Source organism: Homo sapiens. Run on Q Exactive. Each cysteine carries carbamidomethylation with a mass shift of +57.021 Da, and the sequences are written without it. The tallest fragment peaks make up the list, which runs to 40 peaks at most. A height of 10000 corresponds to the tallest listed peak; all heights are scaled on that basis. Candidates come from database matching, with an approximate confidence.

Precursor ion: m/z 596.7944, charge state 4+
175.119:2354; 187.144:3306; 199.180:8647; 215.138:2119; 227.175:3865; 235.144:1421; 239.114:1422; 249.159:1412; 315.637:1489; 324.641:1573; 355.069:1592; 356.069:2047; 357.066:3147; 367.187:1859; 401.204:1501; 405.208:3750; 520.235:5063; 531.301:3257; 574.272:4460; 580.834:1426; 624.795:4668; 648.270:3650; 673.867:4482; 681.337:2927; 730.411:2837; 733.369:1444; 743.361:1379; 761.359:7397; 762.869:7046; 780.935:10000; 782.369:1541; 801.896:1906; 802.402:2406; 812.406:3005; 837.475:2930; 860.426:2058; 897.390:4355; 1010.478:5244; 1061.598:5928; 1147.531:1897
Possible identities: {"NM[Oxidation]RETLVYLTHLDYVDTER": 0.99}
Chemical formula: C103H162N28O35S; Error: +0.3 ppm; Intensity explained: 57%; Organism: Homo sapiens; Order not shown by the fragments: N1-T5, Y14-V15, T17-E18
Fragment assignments: 175.12 y1, 405.21 y3, 520.24 y4, 782.37 y6, 897.39 y7, 1010.48 y8, 1147.53 y9, 574.27 y9²⁺, 624.80 y10²⁺, 681.34 y11²⁺, 762.87 y12²⁺, 812.41 y13²⁺, 648.27 b5, 324.64 b5²⁺, 761.36 b6, 860.43 b7, 801.90 b13²⁺, 315.64 b5-H2O²⁺, 733.37 a6, 187.14 TL-CO internal, 215.14 TL internal, 239.11 TH internal, 802.40 b13²⁺+i